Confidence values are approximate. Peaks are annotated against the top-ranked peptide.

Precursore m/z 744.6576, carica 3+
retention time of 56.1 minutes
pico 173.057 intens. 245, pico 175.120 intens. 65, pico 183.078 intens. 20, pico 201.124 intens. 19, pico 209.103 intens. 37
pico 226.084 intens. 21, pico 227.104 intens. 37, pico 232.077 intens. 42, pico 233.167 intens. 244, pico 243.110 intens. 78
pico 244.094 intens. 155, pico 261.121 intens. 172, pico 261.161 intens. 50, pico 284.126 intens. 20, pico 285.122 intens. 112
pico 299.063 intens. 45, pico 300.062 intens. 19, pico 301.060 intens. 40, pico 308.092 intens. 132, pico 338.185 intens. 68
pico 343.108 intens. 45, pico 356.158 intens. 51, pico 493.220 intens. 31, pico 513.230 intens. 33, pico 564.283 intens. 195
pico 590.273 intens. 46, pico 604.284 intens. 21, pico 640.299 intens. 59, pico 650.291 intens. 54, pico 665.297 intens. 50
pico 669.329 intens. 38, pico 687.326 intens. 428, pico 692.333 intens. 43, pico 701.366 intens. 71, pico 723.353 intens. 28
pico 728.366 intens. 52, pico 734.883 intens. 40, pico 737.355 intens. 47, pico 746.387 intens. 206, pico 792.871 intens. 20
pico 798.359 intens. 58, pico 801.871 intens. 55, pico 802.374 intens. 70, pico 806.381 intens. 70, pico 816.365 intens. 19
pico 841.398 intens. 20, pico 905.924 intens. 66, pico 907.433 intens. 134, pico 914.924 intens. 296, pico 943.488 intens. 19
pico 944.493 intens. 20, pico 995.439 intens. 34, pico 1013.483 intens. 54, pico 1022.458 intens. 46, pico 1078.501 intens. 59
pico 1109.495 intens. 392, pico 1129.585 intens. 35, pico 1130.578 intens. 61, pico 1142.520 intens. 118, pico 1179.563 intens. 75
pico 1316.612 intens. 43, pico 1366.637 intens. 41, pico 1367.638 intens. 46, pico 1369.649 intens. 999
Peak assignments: {"y_2": 285.122, "y_3": 356.158, "y_4": 493.220, "y_5": 590.273, "y_6": 687.326, "y_7": 816.365, "y_9": 1078.501, "y_10": 1179.563, "y_11": 1316.612, "y_15^2+": 801.871, "y_17^2+": 914.924, "b_1": 173.057, "b_2": 244.094, "y_7-18": 798.359, "y_12-18": 1369.649, "y_15-18^2+": 792.871, "y_17-18^2+": 905.924, "b_2-18": 226.084, "internal-AH": 209.103, "internal-PE": 227.104, "internal-AC[+57.0215]": 232.077, "internal-PEG": 284.126, "internal-PEGSAA": 513.230, "y_15^2+ isotope": 802.374}
ID: [+43.0058]-EAC[+57.0215]PEGSAAHTYVEPPHAHE
ID confidence: high, 90%
PTMs: carbamylation on the N-terminus and carbamidomethylation on C3
Calculated mass: 2230.9338 Da
Precursor error: +7.7 ppm
Cleavages seen: 13 of 19
Measured neutral mass: 2230.951 Da

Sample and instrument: The study's record names Ixodes scapularis and Oryctolagus cuniculus. The sample: extract: urea protein extract, trypsin digest. Protease used: trypsin. The spectra were recorded on Q Exactive HF.